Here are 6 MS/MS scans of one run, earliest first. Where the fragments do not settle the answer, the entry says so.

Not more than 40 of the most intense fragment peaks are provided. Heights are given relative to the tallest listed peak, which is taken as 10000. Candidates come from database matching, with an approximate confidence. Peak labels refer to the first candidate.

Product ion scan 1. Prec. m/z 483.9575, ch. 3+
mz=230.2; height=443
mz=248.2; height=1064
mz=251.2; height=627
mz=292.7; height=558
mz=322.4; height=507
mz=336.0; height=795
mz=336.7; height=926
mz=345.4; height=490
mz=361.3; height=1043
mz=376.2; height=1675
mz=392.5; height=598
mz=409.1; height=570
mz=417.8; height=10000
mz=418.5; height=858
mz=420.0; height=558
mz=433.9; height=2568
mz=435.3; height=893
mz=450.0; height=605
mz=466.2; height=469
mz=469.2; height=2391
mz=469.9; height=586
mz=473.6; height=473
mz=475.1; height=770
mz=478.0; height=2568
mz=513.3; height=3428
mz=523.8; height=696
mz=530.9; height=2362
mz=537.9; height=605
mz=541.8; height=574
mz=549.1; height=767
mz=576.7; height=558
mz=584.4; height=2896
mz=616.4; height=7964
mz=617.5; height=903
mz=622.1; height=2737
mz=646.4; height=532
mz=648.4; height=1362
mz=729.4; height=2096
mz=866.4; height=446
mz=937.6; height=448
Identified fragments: no assignments
Sequences that fit: not identified
Measured neutral mass: 1448.851 Da

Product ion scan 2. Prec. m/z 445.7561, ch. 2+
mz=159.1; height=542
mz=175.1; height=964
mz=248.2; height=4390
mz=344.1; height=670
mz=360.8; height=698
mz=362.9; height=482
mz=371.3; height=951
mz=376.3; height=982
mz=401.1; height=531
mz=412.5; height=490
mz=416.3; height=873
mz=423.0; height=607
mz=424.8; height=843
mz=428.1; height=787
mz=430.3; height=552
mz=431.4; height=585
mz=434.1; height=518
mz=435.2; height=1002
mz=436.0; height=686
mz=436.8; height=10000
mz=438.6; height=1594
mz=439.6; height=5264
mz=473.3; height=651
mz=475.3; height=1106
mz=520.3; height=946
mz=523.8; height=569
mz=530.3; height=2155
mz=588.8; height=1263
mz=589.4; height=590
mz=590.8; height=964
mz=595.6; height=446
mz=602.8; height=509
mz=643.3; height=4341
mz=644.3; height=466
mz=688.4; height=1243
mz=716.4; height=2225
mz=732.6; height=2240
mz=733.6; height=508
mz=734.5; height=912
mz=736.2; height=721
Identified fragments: no assignments
Sequences that fit: no reliable match
Measured neutral mass: 889.498 Da

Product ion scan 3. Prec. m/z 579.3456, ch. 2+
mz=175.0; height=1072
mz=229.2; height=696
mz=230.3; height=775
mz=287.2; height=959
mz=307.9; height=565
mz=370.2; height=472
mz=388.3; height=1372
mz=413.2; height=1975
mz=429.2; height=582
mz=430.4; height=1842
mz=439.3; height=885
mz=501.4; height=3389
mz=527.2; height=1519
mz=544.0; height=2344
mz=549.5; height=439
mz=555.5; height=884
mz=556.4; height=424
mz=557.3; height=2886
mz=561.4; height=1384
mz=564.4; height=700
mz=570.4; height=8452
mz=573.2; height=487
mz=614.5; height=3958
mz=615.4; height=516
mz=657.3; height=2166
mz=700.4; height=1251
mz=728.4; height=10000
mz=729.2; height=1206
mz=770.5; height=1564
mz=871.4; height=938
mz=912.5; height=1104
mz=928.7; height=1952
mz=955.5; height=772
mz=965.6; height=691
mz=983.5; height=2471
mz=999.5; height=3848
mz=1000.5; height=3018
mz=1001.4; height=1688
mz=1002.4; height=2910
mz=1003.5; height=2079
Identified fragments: 175.0 y1 +R | 430.4 y4 +PSA | 657.3 y6 +LN | 770.5 y7 +L | 871.4 y8 +T | 287.2 b1 +(tmt)-G | 388.3 b2 +T | 501.4 b3 +L | 614.5 b4 +L | 728.4 b5 +N | 912.5 b7 +PS | 983.5 b8 +A | 229.2 y2-17 | 413.2 y4-17 | 527.2 y5-17 | 370.2 b2-18 | 965.6 b8-18 | 955.5 a8 | 570.4 prec-18^2 | 615.4 b4 isotope | 729.2 b5 isotope
Sequences that fit:
#1 (tmt)-GTLLNPSAR (99%)
Chemical formula: C47[13C]4H89N14[15N]O15
Backbone bonds with an ion: 7 of 8
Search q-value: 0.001
Measured neutral mass: 1156.677 Da
Residues whose order the peaks leave open: P6-S7

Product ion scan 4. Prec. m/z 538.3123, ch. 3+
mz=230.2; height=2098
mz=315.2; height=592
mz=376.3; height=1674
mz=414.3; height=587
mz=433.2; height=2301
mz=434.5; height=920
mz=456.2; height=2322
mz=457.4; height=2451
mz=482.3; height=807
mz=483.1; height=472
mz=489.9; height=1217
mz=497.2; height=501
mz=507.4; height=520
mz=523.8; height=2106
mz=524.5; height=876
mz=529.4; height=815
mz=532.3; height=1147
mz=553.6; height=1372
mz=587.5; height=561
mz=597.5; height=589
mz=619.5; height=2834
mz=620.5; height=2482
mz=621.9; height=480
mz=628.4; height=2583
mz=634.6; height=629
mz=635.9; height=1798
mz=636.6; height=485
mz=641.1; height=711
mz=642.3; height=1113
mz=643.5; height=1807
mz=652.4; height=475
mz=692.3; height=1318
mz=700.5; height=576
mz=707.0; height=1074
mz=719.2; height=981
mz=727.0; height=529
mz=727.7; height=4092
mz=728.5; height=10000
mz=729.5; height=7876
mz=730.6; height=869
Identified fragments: no assignments
Sequences that fit: unknown
Measured neutral mass: 1611.915 Da

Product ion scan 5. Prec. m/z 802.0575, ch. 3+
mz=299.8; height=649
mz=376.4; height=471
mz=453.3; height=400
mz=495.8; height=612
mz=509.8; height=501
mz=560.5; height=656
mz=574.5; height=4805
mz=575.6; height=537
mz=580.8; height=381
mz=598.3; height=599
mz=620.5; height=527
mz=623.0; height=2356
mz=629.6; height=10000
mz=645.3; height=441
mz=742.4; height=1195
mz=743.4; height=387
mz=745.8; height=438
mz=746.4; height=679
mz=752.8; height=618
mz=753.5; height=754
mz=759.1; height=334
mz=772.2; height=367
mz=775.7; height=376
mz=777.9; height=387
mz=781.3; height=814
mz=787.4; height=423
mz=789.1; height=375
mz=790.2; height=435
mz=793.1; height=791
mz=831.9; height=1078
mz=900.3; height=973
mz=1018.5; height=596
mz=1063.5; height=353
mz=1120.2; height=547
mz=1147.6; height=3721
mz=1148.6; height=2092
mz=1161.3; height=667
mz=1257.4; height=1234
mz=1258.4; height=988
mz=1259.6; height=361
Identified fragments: no assignments
Sequences that fit: none found
Measured neutral mass: 2403.151 Da

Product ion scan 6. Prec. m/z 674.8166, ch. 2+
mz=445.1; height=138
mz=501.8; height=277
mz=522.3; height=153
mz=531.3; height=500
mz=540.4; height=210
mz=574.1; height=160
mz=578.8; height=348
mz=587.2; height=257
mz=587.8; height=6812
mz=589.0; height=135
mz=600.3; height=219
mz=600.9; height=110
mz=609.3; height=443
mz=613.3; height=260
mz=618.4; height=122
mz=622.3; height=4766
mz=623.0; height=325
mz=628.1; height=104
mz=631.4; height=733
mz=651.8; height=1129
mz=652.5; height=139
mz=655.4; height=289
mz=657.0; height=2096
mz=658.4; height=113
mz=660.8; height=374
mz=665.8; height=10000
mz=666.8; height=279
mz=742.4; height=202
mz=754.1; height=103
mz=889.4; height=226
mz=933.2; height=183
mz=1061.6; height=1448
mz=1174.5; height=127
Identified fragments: no assignments
Sequences that fit: unassigned
Measured neutral mass: 1347.619 Da

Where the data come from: The study's record names Homo sapiens and Mus musculus. Recorded for this sample: material: sorted blood reticulocytes; method: TMT multiplexed, SPS-MS3 with FAIMS; fraction: BPRP fraction 10. The protease here was trypsin. The method of fragmentation was CID. Fragments were measured at unit resolution, so match them within 0.5 m/z.